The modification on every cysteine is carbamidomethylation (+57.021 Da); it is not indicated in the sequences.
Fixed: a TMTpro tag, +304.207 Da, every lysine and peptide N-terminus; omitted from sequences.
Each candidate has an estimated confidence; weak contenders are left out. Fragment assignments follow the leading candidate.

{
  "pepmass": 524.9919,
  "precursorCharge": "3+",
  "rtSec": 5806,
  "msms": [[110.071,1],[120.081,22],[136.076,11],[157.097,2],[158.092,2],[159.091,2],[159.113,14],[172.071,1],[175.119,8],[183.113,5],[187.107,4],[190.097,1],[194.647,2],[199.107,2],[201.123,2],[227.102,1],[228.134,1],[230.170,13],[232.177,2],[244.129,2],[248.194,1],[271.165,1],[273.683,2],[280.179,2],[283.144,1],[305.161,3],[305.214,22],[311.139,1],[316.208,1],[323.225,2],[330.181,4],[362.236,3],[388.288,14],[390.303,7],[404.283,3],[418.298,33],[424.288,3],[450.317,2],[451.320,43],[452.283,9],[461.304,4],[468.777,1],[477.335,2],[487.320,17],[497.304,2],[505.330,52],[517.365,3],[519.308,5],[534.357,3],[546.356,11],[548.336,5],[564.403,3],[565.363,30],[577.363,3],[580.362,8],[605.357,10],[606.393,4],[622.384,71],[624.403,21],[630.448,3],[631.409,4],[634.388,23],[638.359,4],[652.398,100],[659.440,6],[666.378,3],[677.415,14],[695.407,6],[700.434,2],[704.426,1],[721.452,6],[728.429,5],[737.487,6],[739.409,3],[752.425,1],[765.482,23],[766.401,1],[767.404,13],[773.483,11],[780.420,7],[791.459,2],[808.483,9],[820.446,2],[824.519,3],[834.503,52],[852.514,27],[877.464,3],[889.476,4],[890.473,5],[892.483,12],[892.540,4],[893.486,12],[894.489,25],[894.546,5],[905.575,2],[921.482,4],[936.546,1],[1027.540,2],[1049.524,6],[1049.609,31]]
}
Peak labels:
y1 +K 451.320
y2 +N 565.363
y3 +G 622.384
y4 +V 721.452
y5 +S 808.483
b1 +L 418.298
b2 +S 505.330
b3 +F 652.398
b4 +I 765.482
b5 +S 852.514
y2-NH3 548.336
y3-NH3 605.357
y4-NH3 704.426
y5-NH3 791.459
y6-H2O²⁺ 452.283
b2-H2O 487.320
b3-H2O 634.388
b5-H2O 834.503
a1 390.303
a2 477.335
a3 624.403
a4 737.487
a5 824.519
int. VG 157.097
int. SV-CO 159.113
int. GN 172.071
int. IS-H2O 183.113
int. SV 187.107
int. IS 201.123
int. SVG 244.129
immonium F 120.081
whole tag 305.214
Ranked matches:
- LSFISVGNK - confident
Mods: only the fixed ones | Chemical formula: C60[13C]14H123N13[15N]4O19 | Theoretical neutral mass: 1571.9532 Da | Cleavages seen: 8 of 8 | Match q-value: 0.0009 | Protein: Unconventional myosin-VI (Myo6, Q64331) | Neutral mass: 1571.954 Da | Order not shown by the fragments: none

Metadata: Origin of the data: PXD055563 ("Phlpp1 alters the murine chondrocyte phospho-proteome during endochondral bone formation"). This one is from Mus musculus. The sample: material: chondrocytes; extract: total protein (unenriched); fraction: 01. The proteins were cleaved with trypsin. MS/MS acquired on Orbitrap Fusion Lumos.